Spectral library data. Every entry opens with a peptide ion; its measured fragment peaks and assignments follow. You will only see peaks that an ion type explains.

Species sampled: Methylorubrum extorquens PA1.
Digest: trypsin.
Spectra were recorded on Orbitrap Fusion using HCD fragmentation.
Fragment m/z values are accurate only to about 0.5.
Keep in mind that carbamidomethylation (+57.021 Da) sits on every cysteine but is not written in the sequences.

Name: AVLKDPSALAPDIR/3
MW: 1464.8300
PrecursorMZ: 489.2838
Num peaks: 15
157.08 66 y1-H2O
175.22 92 y1
250.69 471 y4²⁺
288.21 999 y2
383.04 71 b8-H2O²⁺
403.22 89 y3
500.40 542 y4
501.37 79 y4 13C
527.40 87 b5
571.39 361 y5
572.48 112 y5 13C
684.51 101 y6
755.62 67 y7
782.63 410 b8
783.63 148 b8 13C
P(correct): 99%

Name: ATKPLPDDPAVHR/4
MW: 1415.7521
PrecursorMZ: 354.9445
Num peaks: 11
175.13 523 y1
290.23 596 y5²⁺
294.18 250 y2-H2O
312.25 366 y2
347.76 120 y6²⁺
411.38 335 y3
454.15 252 y8²⁺
482.51 451 y4
579.48 999 y5
580.48 386 y5 13C
809.55 131 y7
P(correct): 99%

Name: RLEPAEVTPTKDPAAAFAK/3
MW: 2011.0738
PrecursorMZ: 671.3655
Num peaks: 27
120.14 282 immonium F
129.10 471 a1 or y1-H2O
147.10 176 y1
218.19 315 y2
348.78 244 b6²⁺
398.19 201 b7²⁺
399.20 384 b3
440.05 243 y13³⁺ or b8-H2O²⁺
448.77 419 b8²⁺
460.18 218 y9²⁺
558.87 994 y11²⁺
609.55 398 y12²⁺
659.12 289 y13²⁺
660.44 180 b12-H2O²⁺
665.69 854 parent-H2O³⁺
675.54 675 y7
676.43 278 y7 13C
696.51 999 b6
697.58 427 b6 13C
790.52 243 y8
795.65 663 b7
807.66 385 y16²⁺
824.53 390 b16²⁺
896.62 579 b8
928.87 206 y18²⁺
1116.80 627 y11
1117.80 200 y11 13C
P(correct): 99%

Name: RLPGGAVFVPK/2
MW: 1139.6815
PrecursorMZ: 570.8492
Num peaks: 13
120.12 133 immonium F
129.11 387 a1
147.04 90 y1
226.15 149 y2-H2O
244.18 992 y2
343.26 57 y3
399.90 102 b8²⁺
552.48 97 b6
562.04 69 parent-H2O²⁺
651.62 191 b7
798.61 240 b8
897.69 999 b9
898.76 98 b9 13C
P(correct): 99%